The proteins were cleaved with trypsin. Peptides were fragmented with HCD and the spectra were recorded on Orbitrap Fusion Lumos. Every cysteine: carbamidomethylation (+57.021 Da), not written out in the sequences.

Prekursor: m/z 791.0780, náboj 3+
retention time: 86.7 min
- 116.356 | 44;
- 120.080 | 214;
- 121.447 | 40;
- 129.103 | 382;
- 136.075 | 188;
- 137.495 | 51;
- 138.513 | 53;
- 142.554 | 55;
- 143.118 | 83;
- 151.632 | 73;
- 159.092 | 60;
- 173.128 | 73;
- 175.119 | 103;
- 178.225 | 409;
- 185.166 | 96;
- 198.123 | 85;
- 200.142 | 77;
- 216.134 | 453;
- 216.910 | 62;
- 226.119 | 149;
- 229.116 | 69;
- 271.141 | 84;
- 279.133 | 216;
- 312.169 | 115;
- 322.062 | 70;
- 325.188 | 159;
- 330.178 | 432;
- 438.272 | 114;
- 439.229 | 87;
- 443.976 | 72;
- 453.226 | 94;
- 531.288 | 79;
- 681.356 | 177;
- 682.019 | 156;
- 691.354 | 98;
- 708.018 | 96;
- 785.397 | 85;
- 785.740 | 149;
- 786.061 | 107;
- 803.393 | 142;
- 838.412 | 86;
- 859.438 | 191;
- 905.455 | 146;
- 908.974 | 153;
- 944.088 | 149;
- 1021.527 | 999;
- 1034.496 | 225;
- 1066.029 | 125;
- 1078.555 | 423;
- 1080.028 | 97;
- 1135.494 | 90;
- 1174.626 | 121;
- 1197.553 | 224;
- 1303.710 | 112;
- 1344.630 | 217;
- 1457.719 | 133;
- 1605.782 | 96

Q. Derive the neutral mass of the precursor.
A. Computed: 2370.212 Da. Method: (m/z − 1.00728) × 3.

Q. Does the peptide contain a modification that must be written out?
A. None to report.

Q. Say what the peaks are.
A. 120.080 = immonium F, 136.075 = immonium Y, 175.119 = y1, 198.123 = b2-H2O, 216.134 = b2, 226.119 = int PQ, 312.169 = b3-H2O, 325.188 = int PQV, 330.178 = b3, 438.272 = int PQVL, 439.229 = int NPQV, 453.226 = y7++, 531.288 = y4, 681.356 = y16+++, 785.397 = precursor-NH3+++, 859.438 = y13++, 905.455 = y7, 908.974 = y14++, 1021.527 = y16++, 1034.496 = y8, 1078.555 = y17++, 1197.553 = y9, 1344.630 = y10, 1457.719 = y11

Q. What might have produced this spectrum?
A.
- SKNPQVLFLFYEDMKENIR (prob. 0.99)